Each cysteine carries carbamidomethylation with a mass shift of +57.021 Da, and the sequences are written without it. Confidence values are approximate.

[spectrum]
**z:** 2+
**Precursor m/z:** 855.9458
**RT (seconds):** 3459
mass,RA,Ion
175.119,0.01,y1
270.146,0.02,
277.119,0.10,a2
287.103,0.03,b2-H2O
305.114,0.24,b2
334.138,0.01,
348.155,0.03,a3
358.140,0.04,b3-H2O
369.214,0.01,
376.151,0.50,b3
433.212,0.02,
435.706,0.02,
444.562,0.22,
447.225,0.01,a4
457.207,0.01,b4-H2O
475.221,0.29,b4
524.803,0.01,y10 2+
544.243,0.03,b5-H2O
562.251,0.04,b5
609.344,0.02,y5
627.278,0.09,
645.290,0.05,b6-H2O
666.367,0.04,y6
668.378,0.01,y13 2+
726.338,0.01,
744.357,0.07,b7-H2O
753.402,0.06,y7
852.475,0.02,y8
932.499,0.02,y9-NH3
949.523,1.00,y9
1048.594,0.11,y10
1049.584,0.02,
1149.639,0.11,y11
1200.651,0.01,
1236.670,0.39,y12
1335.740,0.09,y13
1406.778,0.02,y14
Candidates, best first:
* [Acetyl]-DFAVSTVPVSGPSHLR (confidence 99%)
Calculated mass: 1709.8737 Da; Error: +2.0 ppm; Backbone bonds with an ion: 11 of 15; Protein: Putative hydrolase DDAH2 (DDAH2, O95865); Protein positions: 158-173; Species: Homo sapiens; Residues the ladder does not order: D1-F2, P12-L15

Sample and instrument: The sample was obtained from Homo sapiens. Protease used: trypsin. MS/MS fragmentation: HCD.